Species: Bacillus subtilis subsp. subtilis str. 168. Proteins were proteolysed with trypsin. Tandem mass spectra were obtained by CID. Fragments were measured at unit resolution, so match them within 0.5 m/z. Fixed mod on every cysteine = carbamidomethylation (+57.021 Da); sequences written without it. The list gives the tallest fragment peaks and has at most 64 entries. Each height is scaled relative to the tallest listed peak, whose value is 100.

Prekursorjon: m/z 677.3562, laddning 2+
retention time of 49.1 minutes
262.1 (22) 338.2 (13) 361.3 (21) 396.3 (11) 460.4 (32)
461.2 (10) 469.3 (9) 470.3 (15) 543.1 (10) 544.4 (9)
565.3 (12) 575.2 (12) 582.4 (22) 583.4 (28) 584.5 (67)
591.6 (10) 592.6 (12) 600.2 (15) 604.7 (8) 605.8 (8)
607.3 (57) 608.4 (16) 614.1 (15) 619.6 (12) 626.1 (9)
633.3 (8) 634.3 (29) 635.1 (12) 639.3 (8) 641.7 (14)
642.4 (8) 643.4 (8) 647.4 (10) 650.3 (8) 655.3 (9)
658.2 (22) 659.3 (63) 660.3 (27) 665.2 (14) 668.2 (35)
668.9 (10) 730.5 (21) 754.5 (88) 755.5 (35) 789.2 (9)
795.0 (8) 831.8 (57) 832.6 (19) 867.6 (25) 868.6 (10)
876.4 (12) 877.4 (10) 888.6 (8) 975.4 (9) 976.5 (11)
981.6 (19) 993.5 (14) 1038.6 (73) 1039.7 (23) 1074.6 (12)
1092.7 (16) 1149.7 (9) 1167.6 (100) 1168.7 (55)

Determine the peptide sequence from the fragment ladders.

A neutral mass of 1352.698 Da follows from the precursor at m/z 677.3562 with charge 2+.

y ladder from the C-terminus, baseline water + proton = 19.018:
y2 262.1: +243.1 = tentatively D + K/Q, or E + N, or G + W, or R + S, order unknown
y3 361.3: +99.2 = V
y4 460.4: +99.1 = V
y5 607.3: +146.9 = F
y6 754.5: +147.2 = F
y7 867.6: +113.1 = L/I
y8 981.6: +114.0 = N
y9 1038.6: +57.0 = G
y10 1167.6: +129.0 = E
Subtracting the last y ion from MH+: 186.1 = tentatively W, or A + D, or E + G, or S + V, order unknown

b series, reading in from the N-terminus, initial value a proton (1.007):
b ion 993.5: +992.5 = unidentified residues
b ion 1092.7: +99.2 = V
From the final b ion to the whole peptide (MH+ minus water): 243.0 = tentatively D + K/Q, or E + N, or G + W, or R + S, order unknown

Putting the steps together: [186.1 Da]EGNLFFVV[243.1 Da]. This is not a full sequence. L = Leu or Ile.

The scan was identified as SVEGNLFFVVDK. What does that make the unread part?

SV accounts for the 186.1 gap (calc. 186.100).
DK accounts for the 243.1 gap (calc. 243.122).
The peptide's calculated mass is 1352.698 Da.

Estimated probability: 99%
Assigned peaks: 262.1 -> y2 | 361.3 -> y3 | 460.4 -> y4 | 607.3 -> y5 | 754.5 -> y6 | 867.6 -> y7 | 981.6 -> y8 | 1038.6 -> y9 | 1167.6 -> y10 | 584.5 -> y10^2 | 993.5 -> b9 | 1092.7 -> b10 | 469.3 -> b5-18 | 470.3 -> b5-17 | 582.4 -> b6-18 | 583.4 -> b6-17 | 976.5 -> b9-17 | 1074.6 -> b10-18 | 668.2 -> p-18^2 | 461.2 -> y4 iso1 | 608.4 -> y5 iso1 | 755.5 -> y6 iso1 | 868.6 -> y7 iso1 | 1039.7 -> y9 iso1 | 1168.7 -> y10 iso1